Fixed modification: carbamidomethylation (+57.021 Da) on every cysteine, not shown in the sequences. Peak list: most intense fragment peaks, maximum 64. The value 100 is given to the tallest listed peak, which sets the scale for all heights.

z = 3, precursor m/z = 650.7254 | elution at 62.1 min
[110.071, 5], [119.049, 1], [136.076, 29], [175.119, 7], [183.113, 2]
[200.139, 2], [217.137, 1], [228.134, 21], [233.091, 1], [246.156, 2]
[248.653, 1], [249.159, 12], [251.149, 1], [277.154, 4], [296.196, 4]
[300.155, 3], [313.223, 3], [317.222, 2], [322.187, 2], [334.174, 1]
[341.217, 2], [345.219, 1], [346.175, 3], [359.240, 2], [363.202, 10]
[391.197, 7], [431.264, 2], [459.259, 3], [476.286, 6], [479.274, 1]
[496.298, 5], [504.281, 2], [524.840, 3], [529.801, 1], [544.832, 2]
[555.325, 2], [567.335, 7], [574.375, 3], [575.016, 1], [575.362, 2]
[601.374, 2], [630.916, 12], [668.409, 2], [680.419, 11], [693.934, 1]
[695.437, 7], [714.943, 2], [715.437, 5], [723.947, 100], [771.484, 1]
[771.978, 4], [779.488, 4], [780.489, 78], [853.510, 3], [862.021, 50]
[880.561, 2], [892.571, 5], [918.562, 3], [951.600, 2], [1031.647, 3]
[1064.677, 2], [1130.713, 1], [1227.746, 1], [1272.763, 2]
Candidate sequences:
1. GGLYLGELVRLVLAHLAR - confident
Chemical formula: C90H152N26O22
Bonds covered: 16 of 17
From protein: Hexokinase-3 (HK3, P52790)
Residues: 311-328
Taxon: Homo sapiens
Order not shown by the fragments: none
Interpreted peaks: immonium H = 110.07 | immonium Y = 136.08 | y1 = 175.12 | a3 = 200.14 | b3 = 228.13 | y2 = 246.16 | y4++ = 248.65 | int. LY-CO = 249.16 | int. HL = 251.15 | int. LY = 277.15 | int. LGE = 300.16 | int. LAH = 322.19 | int. GLY = 334.17 | y3 = 359.24 | a4 = 363.20 | b4 = 391.20 | a5 = 476.29 | y4-NH3 = 479.27 | y4 = 496.30 | b5 = 504.28 | y9++ = 524.84 | b10++ = 529.80 | y5 = 567.34 | y10++ = 574.38 | y15+++ = 575.02 | y11++ = 630.92 | y6 = 680.42 | y12++ = 695.44 | y13-H2O++ = 714.94 | y13-NH3++ = 715.44 | y13++ = 723.95 | y14-H2O++ = 771.48 | y14-NH3++ = 771.98 | y7 = 779.49 | y14++ = 780.49 | y15-NH3++ = 853.51 | y15++ = 862.02 | y8 = 892.57 | y16++ = 918.56 | y9-NH3 = 1031.65 | y10-NH3 = 1130.71

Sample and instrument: Sampled organism(s): Homo sapiens. Acquired with HCD fragmentation.